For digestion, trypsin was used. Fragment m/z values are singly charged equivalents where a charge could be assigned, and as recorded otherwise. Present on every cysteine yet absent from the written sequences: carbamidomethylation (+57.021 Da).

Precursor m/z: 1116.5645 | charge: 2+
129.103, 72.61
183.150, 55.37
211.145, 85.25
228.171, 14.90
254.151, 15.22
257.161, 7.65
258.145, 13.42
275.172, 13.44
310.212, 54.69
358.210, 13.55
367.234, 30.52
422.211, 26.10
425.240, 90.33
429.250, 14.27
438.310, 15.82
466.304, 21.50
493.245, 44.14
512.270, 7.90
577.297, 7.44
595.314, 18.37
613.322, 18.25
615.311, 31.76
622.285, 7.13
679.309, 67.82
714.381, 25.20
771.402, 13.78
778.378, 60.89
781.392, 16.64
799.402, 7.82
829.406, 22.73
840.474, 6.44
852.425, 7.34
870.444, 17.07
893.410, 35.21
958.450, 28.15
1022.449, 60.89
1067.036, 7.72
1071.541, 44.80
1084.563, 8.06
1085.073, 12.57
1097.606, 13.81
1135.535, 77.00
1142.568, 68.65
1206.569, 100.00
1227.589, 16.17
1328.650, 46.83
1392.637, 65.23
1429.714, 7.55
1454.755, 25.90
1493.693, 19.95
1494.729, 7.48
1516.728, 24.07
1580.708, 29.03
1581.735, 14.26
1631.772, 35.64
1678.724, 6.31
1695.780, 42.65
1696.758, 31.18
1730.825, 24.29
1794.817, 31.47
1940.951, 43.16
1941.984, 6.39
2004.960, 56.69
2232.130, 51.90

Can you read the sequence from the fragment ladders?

In neutral form, the 2+ precursor at m/z 1116.5645 has a mass of 2231.114 Da.

Starting from water plus a proton (19.018), the y series reads from the C-terminus:
y2 275.172: +256.154 = a mass that would fit K + Q
y3 422.211: +147.039 = M(+15.99)
y4 493.245: +71.034 = A
y5 622.285: +129.040 = E
y6 679.309: +57.024 = G
y7 778.378: +99.069 = V
y8 893.410: +115.032 = D
y9 1022.449: +129.039 = E
y10 1135.535: +113.086 = L/I
y11 1206.569: +71.034 = A
y12 1392.637: +186.068 = W
y13 1493.693: +101.056 = T
y14 1580.708: +87.015 = S
y16 1794.817: +214.109 = a mass that would fit D + V
y18 2004.960: +210.143 = a mass that would fit L/I + P
Going from the last y ion to the whole peptide (MH+): 227.16 = a mass that would fit K + V

b series, read from the N-terminus, starting from a proton (1.007):
b2 228.171: +227.164 = a mass that would fit K + V
b4 438.310: +210.139 = a mass that would fit L/I + P
b(n) 840.474: +402.164 = an unresolved gap
b(n) 1097.606: +257.132 = a mass that would fit A + W, or E + K, or R + T
b(n) 1454.755: +357.149 = an unresolved gap

Putting the steps together: <227.164><210.139><214.109>STWALEDVGEAM[Oxidation]<256.154>. This is not a full sequence. Read L as L or I.

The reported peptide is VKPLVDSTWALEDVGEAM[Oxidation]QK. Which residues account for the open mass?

VK weighs 227.163, for the gap of 227.164.
PL weighs 210.137, for the gap of 210.139.
VD weighs 214.095, for the gap of 214.109.
QK weighs 256.154, for the gap of 256.154.
Total: 2231.114 Da calculated, 2231.114 Da from the precursor.

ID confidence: 0.99
Peak labels: 129.103 is y1-H2O | 211.145 is b2-NH3 | 228.171 is b2 | 257.161 is y2-H2O | 258.145 is y2-NH3 | 275.172 is y2 | 310.212 is int. PLV | 358.210 is y3-CH4SO | 422.211 is y3 | 425.240 is int. PLVD | 438.310 is b4 | 493.245 is y4 | 512.270 is int. PLVDS | 613.322 is int. PLVDST | 615.311 is y6-CH4SO | 622.285 is y5 | 679.309 is y6 | 714.381 is y7-CH4SO | 778.378 is y7 | 829.406 is y8-CH4SO | 840.474 is b8 | 870.444 is b16^2 | 893.410 is y8 | 958.450 is y9-CH4SO | 1022.449 is y9 | 1067.036 is y19^2 | 1071.541 is y10-CH4SO | 1084.563 is p-CH4SO^2 | 1085.073 is p-CH4SO^2 13C | 1097.606 is b10 | 1135.535 is y10 | 1142.568 is y11-CH4SO | 1206.569 is y11 | 1328.650 is y12-CH4SO | 1392.637 is y12 | 1454.755 is b13 | 1493.693 is y13 | 1516.728 is y14-CH4SO | 1580.708 is y14 | 1678.724 is y15-NH3 | 1695.780 is y15 | 1730.825 is y16-CH4SO | 1794.817 is y16 | 1940.951 is b18-NH3 | 2004.960 is y18 | 2232.130 is p